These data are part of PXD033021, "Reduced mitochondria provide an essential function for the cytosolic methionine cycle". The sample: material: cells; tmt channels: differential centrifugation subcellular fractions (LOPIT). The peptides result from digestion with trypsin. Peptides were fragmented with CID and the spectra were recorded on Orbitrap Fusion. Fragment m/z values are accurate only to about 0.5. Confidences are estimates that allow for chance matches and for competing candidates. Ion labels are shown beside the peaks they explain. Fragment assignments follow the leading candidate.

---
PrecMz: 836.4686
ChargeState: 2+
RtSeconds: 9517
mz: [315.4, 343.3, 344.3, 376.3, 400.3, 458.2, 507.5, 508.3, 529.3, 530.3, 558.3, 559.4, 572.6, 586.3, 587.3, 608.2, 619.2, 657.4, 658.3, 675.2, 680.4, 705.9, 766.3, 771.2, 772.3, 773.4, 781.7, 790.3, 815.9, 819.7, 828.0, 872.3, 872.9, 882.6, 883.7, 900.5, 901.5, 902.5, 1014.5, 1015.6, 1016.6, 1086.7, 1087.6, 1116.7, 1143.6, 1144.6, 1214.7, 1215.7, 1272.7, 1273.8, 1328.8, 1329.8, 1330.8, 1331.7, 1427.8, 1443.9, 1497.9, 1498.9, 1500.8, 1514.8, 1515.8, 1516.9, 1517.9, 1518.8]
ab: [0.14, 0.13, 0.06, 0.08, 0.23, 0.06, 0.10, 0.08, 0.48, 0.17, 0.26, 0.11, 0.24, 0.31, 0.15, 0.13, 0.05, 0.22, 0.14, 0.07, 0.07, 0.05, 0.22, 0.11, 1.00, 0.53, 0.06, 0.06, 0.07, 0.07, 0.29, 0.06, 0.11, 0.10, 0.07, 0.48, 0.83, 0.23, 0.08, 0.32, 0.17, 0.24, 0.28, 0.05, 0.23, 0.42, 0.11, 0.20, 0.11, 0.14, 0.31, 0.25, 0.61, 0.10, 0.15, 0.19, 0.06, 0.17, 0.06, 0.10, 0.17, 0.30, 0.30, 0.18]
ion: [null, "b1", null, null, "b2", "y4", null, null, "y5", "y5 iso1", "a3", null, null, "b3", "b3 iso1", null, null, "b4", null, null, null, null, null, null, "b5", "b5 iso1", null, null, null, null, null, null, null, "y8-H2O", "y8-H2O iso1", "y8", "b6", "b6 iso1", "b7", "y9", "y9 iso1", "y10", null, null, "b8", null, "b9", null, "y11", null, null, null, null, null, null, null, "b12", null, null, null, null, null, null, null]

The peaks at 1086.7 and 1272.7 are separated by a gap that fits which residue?
It works out to 186.0, which fits tryptophan (W) (residue mass 186.1).

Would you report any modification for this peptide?
Yes, as follows: a TMT 6/10/11-plex tag on the N-terminus.

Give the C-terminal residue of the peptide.
Arginine [R].

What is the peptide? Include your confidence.
1. (+229.16)-LGWADELEALVAR (0.99)